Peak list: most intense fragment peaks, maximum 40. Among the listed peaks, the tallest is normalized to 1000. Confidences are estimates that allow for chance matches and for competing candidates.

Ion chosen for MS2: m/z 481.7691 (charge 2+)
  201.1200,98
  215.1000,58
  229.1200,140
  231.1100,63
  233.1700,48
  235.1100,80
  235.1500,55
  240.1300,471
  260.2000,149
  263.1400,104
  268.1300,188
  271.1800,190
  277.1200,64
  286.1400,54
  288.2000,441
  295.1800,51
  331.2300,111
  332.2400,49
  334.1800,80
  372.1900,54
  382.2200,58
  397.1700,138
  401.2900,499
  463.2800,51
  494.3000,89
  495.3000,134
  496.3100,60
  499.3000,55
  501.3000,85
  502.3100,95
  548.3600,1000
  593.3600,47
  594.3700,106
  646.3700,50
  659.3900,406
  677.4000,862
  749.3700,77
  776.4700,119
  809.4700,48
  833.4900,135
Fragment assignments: none made
Possible identities: no peptide assigned

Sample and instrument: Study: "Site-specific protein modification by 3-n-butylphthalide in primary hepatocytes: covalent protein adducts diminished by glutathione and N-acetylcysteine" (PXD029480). In terms of species, the sample is from Rattus norvegicus. The proteins had been digested by trypsin. The spectra were recorded on Q Exactive HF-X.